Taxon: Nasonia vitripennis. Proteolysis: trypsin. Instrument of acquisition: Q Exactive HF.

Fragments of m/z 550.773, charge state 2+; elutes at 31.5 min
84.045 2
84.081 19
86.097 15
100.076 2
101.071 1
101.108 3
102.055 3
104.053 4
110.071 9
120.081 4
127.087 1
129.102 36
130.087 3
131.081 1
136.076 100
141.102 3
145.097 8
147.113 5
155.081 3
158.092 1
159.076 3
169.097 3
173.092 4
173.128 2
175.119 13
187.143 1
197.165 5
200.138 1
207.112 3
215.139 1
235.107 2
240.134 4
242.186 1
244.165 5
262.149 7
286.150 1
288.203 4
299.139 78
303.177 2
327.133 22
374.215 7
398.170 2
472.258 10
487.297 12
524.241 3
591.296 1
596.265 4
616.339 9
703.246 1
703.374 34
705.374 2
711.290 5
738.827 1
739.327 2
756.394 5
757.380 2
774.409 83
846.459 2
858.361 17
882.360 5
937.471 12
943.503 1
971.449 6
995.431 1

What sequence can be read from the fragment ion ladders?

The precursor appears at m/z 550.773 with charge 2+; its neutral mass is 1099.531 Da.

From the C-terminus, the y series, with water plus one proton (19.018) as its origin:
y1 175.119: +156.101 = R
y2 303.177: +128.058 = Q
y3 374.215: +71.038 = A
y4 487.297: +113.082 = L/I
y5 616.339: +129.042 = E
y6 703.374: +87.035 = S
y7 774.409: +71.035 = A
y8 937.471: +163.062 = Y
What is left from the last y ion to MH+: 163.07 = Y

Beginning at a proton (1.007), read the b ions from the N-terminus:
b2 327.133: +326.126 = a gap consistent with Y + Y
b3 398.170: +71.037 = A

The matching peptide is YYASEIAQR; 1099.530 Da is its calculated mass. Telling L from I takes more than these masses.

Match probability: 99%
Annotation:
| m/z | ion |
|---|---|
| 175.119 | y1 |
| 303.177 | y2 |
| 374.215 | y3 |
| 487.297 | y4 |
| 616.339 | y5 |
| 703.374 | y6 |
| 774.409 | y7 |
| 937.471 | y8 |
| 327.133 | b2 |
| 398.170 | b3 |
| 158.092 | y1-17 |
| 286.150 | y2-17 |
| 756.394 | y7-18 |
| 757.380 | y7-17 |
| 299.139 | a2 |
| 131.081 | int. AS-28 |
| 159.076 | int. AS |
| 207.112 | int. YA-28 |
| 235.107 | int. YA |
| 84.045 | imm. E-18 |
| 86.097 | imm. L/I |
| 101.071 | imm. Q |
| 102.055 | imm. E |
| 136.076 | imm. Y |
Probable co-eluting peptide: KIFDEYER (2+), giving b2 242.186, y4 596.265, y5 711.290, y6 858.361, y7 971.449